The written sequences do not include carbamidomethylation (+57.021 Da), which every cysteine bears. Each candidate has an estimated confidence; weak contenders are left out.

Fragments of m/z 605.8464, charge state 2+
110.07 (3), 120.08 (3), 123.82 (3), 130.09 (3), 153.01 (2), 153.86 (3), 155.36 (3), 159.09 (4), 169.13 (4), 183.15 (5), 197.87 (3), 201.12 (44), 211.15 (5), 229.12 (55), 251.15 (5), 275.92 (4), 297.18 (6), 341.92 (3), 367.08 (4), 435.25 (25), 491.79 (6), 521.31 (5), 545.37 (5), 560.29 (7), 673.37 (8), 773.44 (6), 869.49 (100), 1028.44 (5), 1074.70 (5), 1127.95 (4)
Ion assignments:
869.49	y7
229.12	b2
201.12	a2
435.25	y7++
673.37	y5
560.29	y4
491.79	y8++
251.15	internal-LH
211.15	internal-LP
183.15	internal-LP-CO
110.07	Imm-H
130.09	y1-NH3
120.08	Imm-F
Possible peptides: {"N(deam)LLPVLHFEK": "high"}
Modifications: deamidation on N1
Molecular formula: C58H91N13O15
Cleavages seen: 4 of 9
Taxon: Homo sapiens
Observed mass: 1209.678 Da

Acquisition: The origin of the sample is Homo sapiens. Enzymatic digestion was performed using trypsin. Fragmentation was done with HCD.